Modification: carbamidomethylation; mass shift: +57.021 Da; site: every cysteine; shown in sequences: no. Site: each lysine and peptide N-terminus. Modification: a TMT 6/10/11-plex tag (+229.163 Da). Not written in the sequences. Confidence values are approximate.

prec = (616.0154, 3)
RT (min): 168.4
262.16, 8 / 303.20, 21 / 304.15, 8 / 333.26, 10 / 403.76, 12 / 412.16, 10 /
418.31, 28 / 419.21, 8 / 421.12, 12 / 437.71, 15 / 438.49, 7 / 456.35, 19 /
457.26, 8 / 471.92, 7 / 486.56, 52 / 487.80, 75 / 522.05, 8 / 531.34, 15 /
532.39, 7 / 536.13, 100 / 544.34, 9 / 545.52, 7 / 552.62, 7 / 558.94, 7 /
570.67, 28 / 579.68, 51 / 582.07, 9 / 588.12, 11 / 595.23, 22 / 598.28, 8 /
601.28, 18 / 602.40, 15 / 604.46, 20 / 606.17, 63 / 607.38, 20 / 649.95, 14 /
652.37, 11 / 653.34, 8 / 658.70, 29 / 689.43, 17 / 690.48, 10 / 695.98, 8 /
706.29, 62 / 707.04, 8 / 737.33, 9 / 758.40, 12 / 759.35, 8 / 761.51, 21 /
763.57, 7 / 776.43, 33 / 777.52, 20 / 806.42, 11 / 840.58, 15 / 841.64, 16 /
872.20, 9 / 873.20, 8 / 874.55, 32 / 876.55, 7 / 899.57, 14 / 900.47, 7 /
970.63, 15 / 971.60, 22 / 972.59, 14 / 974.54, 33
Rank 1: ILSPSIMVSASIDQR (confidence 0.99)
Modifications: only the fixed ones | Molecular formula: C77[13C]4H141N20[15N]O25S | Monoisotopic mass: 1845.0233 Da | Precursor error: +0.6 ppm | Share of listed intensity explained: 46% | Cleavages seen: 9 of 14 | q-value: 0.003 | Precursor neutral mass: 1845.024 Da
Assignments: y(2) at 303.20; y(3) at 418.31; y(4) at 531.34; y(6) at 689.43; y(7) at 776.43; y(12)++ at 652.37; y(13)++ at 695.98; b(2) at 456.35; b(6) at 840.58; b(7) at 971.60; b(7)++ at 486.56; b(8)++ at 536.13; b(9)++ at 579.68; b(11)++ at 658.70; b(10)-H2O++ at 606.17; b(13)-H2O++ at 763.57; y(3) iso1 at 419.21; y(4) iso1 at 532.39; y(6) iso1 at 690.48; y(7) iso1 at 777.52; b(7) iso1 at 972.59

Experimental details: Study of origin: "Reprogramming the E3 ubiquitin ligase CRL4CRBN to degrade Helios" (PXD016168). Source organism: Homo sapiens. The sample: run type: fraction series; strain: Jurkat; material: cells; health: T-cell acute lymphoblastic leukemia cell line; time: 4 hours; tmt channels: vehicle (DMSO) x3, ALV1 1 µM, ALV2 1 µM; fraction: 15. Proteolysis: trypsin. Fragment spectra were generated by CID and measured on Orbitrap Fusion Lumos. Low-resolution MS/MS; allow 0.5 m/z on fragment masses.